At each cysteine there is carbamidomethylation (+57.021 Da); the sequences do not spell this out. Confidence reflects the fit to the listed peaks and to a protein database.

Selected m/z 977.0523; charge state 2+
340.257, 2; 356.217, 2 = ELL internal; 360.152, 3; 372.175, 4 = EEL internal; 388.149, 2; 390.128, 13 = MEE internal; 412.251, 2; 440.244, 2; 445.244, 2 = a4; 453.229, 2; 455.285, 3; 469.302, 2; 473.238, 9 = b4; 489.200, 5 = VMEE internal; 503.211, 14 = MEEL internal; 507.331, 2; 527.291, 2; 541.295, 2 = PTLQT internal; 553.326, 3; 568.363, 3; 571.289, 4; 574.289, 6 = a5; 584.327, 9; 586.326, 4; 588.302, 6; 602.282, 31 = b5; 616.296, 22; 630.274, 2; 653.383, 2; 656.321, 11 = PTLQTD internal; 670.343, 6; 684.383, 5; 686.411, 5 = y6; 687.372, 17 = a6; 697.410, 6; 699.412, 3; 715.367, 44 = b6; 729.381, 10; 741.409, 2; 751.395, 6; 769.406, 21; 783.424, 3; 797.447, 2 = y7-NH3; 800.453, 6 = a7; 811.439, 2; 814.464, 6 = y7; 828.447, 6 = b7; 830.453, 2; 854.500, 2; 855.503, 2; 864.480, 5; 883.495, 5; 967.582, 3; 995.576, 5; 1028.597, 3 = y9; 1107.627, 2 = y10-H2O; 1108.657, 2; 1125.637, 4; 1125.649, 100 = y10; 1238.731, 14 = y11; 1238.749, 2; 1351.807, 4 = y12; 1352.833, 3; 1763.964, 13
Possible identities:
- LVMEELLPTLQTDLLPK	strong
PTMs: none; Formula: C89H153N19O27S; Theoretical neutral mass: 1952.0904 Da; Error: -0.2 ppm; Share of listed intensity explained: 62%; Bonds covered: 7 of 16; From protein: Protein Niban 1 (Niban1, Q3UW53); Residues: 243-259; Species: Mus musculus

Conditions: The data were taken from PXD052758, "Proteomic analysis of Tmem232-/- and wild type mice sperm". The sample was taken from Mus musculus. Experimental condition: material: sperm from caudal epididymis; time: 8 weeks old; multiplexed genotypes: Tmem232 knockout and wild type. Enzymatic digestion was performed using trypsin. The measurements were made on timsTOF Pro. Processing: isotope clusters collapsed and converted to charge 1; other peaks left as measured.